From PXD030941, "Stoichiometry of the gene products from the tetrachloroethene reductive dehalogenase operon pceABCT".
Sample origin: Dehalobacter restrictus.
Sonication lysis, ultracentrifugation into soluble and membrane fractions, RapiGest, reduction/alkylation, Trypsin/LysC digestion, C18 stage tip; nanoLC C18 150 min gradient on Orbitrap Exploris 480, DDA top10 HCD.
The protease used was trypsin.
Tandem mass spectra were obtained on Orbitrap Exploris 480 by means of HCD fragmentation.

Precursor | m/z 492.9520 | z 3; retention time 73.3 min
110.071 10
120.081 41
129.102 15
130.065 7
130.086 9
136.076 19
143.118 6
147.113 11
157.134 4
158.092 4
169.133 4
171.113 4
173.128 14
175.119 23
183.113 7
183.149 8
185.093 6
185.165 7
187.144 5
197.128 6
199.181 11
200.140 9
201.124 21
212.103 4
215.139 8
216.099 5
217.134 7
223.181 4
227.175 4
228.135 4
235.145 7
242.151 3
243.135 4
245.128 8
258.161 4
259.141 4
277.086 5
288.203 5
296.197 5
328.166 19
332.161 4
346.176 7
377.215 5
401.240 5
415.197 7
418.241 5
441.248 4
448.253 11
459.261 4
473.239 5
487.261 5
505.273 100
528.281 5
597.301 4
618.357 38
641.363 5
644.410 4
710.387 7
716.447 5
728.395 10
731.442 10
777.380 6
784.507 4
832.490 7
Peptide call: LSLSPFTLIGATTR
Probability: 0.99
Other candidates: none close
Mods: none
Molecular formula: C67H113N17O20
Protein: Holliday junction branch migration complex subunit RuvB (ruvB, A0A857DJW5)
Protein positions: 146-159
Organism: Dehalobacter restrictus
Peak assignments:
F immonium	120.081
int. IG-CO	143.118
y1-NH3+	158.092
int. IG	171.113
a2+	173.128
y1+	175.119
b2-H2O+	183.113
int. SP	185.093
int. TL-CO	187.144
int. TL-H2O	197.128
int. LI-CO	199.181
b2+	201.124
int. TL	215.139
int. PF-CO	217.134
int. LI	227.175
int. IGA	242.151
int. PF	245.128
y2-NH3+	259.141
b3-H2O+	296.197
int. PFT-H2O	328.166
int. SPF	332.161
int. PFT	346.176
y3+	377.215
b4+	401.240
y4+	448.253
int. PFTL	459.261
y5-H2O+	487.261
y5+	505.273
y6+	618.357
b7-H2O+	728.395
y7+	731.442
y8+	832.490